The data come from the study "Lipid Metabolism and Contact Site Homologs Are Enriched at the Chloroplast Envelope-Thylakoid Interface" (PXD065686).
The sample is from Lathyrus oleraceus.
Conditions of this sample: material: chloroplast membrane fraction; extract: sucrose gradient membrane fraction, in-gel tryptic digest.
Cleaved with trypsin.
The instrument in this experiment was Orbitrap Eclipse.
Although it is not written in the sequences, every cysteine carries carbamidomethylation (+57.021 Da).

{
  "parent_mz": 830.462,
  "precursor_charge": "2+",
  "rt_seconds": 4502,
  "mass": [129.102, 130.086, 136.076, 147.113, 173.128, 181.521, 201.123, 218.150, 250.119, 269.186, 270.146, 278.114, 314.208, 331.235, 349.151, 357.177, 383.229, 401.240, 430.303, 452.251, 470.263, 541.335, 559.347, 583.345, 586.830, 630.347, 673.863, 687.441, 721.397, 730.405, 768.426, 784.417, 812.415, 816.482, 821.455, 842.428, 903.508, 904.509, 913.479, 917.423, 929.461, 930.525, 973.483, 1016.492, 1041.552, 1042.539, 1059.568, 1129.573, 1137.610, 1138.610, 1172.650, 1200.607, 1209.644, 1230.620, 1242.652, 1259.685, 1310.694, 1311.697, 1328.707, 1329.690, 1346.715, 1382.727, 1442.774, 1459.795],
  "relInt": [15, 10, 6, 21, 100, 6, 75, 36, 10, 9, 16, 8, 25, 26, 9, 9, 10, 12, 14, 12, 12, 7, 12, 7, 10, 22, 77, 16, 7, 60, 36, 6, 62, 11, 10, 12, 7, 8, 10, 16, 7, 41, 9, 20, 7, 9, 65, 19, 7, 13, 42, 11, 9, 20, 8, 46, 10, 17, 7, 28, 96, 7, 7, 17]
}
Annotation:
y1-H2O	129.102
y1-NH3	130.086
y1	147.113
a2	173.128
b2	201.123
y2	218.150
b3	314.208
y3	331.235
internal LEN	357.177
b4-H2O	383.229
b4	401.240
y4	430.303
b5-H2O	470.263
y5-H2O	541.335
y5	559.347
b6-H2O	583.345
y10(2+)	586.830
y11(2+)	630.347
y12(2+)	673.863
y6	687.441
y13-H2O(2+)	721.397
b7	730.405
y7	816.482
prec-H2O(2+)	821.455
y8	930.525
b9	973.483
y9-H2O	1041.552
y9-NH3	1042.539
y9	1059.568
y10	1172.650
b11	1230.620
y11-NH3	1242.652
y11	1259.685
y12-H2O	1328.707
b12	1329.690
y12	1346.715
b13	1442.774
y13	1459.795
Best match: SLISSLENEKEVLAK (0.99)
Mods: none
Molecular formula: C72H126N18O26
Bonds covered: 13 of 14
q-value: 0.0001
Source protein: MAR-binding filament-like protein 1-1 (KIW84_074473, A0A9D4ZZZ5)
Residues: 716-730
Precursor neutral mass: 1658.909 Da
Order not shown by the fragments: S1-L2